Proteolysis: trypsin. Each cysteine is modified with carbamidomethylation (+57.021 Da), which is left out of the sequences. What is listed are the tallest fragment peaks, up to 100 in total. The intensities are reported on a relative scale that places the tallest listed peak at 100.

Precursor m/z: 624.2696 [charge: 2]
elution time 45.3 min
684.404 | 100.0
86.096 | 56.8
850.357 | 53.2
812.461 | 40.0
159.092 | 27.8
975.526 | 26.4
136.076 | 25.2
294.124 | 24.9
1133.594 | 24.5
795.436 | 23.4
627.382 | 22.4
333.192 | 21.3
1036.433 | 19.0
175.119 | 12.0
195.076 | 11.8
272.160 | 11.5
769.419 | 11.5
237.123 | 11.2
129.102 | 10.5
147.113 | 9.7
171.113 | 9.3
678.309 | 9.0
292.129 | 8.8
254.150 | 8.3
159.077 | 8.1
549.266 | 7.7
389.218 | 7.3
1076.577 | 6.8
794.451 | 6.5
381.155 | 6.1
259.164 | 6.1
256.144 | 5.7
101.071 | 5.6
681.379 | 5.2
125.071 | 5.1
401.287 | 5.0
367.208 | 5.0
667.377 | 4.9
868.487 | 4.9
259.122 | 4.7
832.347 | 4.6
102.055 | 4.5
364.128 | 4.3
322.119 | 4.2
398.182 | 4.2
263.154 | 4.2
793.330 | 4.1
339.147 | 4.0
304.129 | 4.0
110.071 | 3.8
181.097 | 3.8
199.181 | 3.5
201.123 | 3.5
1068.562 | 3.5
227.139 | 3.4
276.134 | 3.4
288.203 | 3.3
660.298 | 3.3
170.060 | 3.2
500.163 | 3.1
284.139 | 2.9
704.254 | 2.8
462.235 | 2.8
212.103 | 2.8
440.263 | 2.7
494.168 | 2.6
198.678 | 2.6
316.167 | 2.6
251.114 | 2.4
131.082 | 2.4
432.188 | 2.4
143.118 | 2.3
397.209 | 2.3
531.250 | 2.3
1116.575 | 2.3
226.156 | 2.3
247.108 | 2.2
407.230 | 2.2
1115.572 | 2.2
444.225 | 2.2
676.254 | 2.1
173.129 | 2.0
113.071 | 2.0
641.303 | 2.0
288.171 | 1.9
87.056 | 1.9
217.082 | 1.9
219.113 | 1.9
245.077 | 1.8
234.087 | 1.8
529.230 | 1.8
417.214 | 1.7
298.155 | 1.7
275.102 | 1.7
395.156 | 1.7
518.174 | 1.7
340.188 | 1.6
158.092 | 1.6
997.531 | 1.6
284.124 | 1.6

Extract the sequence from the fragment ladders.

The precursor is at m/z 624.2696, its charge is 2+, and its neutral mass is 1246.525 Da.

Take water plus a proton (19.018) as the start and read the y series from the C-terminus:
y1 147.113: +128.095 = K
y2 333.192: +186.079 = W
y3 462.235: +129.043 = E
y4 549.266: +87.031 = S
y5 678.309: +129.043 = E
y6 793.330: +115.021 = D
y7 850.357: +57.027 = G
y8 1036.433: +186.076 = W
From the last y ion up to MH+: 211.10 = a gap that may be N + P (this step gives no order)

Here is the b series, read from the N-terminus and starting from a proton (1.007):
b2 212.103: +211.096 = a gap that may be N + P (this step gives no order)
b3 398.182: +186.079 = W

Sequence with mass gaps: (211.096 Da)WGDESEWK.

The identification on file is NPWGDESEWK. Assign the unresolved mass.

Gap 211.096 -> NP (211.096)
Whole peptide: calculated 1246.525 Da, measured 1246.525.

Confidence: 99%
Peak annotations: 87.056 [a1], 102.055 [immonium E], 129.102 [y1-H2O], 147.113 [y1], 159.092 [immonium W], 195.076 [b2-NH3], 212.103 [b2], 316.167 [y2-NH3], 333.192 [y2], 381.155 [b3-NH3], 398.182 [b3], 444.225 [y3-H2O], 462.235 [y3], 531.250 [y4-H2O], 549.266 [y4], 660.298 [y5-H2O], 678.309 [y5], 793.330 [y6], 832.347 [y7-H2O], 850.357 [y7], 1036.433 [y8]
Probably mixed in: IGTYQGPELIR/2 at m/z 623.84, with 171.113 [b2], 175.119 [y1], 272.160 [b3], 288.203 [y2], 401.287 [y3], 627.382 [y5], 684.404 [y6], 812.461 [y7], 975.526 [y8], 1076.577 [y9], 1133.594 [y10]